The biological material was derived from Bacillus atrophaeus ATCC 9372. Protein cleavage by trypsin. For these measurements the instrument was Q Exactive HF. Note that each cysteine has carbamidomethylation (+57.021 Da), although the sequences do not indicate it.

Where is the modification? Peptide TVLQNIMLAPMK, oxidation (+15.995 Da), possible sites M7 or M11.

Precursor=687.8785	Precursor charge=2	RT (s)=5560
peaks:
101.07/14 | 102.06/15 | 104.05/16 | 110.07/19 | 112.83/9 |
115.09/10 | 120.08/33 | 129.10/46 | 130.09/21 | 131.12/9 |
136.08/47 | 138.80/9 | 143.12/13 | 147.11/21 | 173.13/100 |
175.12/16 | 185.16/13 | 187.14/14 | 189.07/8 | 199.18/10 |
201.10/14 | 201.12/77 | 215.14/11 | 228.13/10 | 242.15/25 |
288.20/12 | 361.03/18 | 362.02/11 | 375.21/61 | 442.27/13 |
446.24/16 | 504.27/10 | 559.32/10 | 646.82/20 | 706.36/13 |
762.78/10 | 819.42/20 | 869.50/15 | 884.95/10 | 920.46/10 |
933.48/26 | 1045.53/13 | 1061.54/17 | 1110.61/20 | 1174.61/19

Modification site M7, peptide TVLQNIM(ox)LAPMK. Supporting ion data: y3 at 375.21, y4 at 446.24 and y5 at 559.32. Fit: M7, not M11.

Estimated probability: 99%
Fragment matches: 173.13 a2, 201.12 b2, 375.21 y3, 129.10 y1-H2O, 933.48 y8, 242.15 internal LQ, 130.09 y1-NH3, 147.11 y1, 1174.61 y10, 1061.54 y9, 104.05 immonium M, 446.24 y4, 101.07 immonium Q, 442.27 b4, 706.36 y6, 228.13 internal NI, 559.32 y5